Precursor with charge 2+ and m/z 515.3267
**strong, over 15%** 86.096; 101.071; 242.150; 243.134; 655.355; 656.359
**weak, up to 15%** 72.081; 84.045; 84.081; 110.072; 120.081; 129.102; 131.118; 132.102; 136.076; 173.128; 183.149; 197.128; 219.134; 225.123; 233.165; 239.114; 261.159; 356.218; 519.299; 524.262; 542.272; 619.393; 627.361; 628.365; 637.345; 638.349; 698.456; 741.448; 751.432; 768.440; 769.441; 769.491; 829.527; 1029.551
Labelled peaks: immonium L/I at 86.096; immonium F at 120.081; y1+ at 132.102; y2+ at 219.134; a2+ at 233.165; b2+ at 261.159; y6+ at 698.456; y7+ at 769.491
Top candidate: FLAPRLLSL, 95%
Modifications: none
Precursor mass error: +0.6 ppm
Matched intensity: 38%
Backbone bonds with an ion: 4 of 8
Source protein: Aldehyde dehydrogenase X, mitochondrial (ALDH1B1, P30837)
Protein positions: 4-12
Measured neutral mass: 1028.639 Da
Order not shown by the fragments: F1-L2, P4-L7

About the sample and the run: Organisms in this study: Homo sapiens and Human immunodeficiency virus 1. No digest: the peptides were measured without adding a protease. Analysis was carried out on Q Exactive HF.